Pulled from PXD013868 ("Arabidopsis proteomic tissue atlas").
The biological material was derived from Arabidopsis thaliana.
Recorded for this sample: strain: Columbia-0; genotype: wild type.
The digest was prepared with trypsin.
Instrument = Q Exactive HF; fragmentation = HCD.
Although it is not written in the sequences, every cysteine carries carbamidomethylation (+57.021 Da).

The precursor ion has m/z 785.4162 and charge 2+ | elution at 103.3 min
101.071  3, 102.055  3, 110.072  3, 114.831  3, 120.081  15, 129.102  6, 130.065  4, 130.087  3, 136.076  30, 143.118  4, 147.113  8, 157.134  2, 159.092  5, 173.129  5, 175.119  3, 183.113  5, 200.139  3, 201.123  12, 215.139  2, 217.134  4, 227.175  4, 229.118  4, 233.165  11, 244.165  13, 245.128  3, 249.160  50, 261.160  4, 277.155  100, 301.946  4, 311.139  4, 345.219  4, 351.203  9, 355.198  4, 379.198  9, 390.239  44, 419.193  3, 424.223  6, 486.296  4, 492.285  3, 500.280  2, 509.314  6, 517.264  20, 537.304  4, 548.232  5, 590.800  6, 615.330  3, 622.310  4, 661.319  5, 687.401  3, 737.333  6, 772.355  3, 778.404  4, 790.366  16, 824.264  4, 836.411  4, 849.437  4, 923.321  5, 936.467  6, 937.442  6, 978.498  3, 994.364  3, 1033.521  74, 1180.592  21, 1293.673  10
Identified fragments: 147.113 y1 | 244.165 y2 | 486.296 y4 | 615.330 y5 | 778.404 y6 | 849.437 y7 | 936.467 y8 | 1033.521 y9 | 517.264 y9++ | 1180.592 y10 | 590.800 y10++ | 1293.673 y11 | 277.155 b2 | 390.239 b3 | 537.304 b4 | 129.102 y1-H2O | 130.087 y1-NH3 | 355.198 y3-H2O | 249.160 a2 | 509.314 a4 | 217.134 internal FP-CO | 227.175 internal LL | 233.165 internal LF-CO | 245.128 internal FP | 261.160 internal LF | 419.193 internal PSAY | 548.232 internal PSAYE | 661.319 internal PSAYEL | 102.055 immonium E | 120.081 immonium F | 136.076 immonium Y
Match: YLLFPSAYELEPK [99%]
PTMs: none
Molecular formula: C77H112N14O21
Monoisotopic mass: 1568.8126 Da
Precursor mass error: +3.3 ppm
Explained intensity: 75%
Bonds covered: 10 of 12
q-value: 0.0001
Residues the ladder does not order: Y1-L2, L10-E11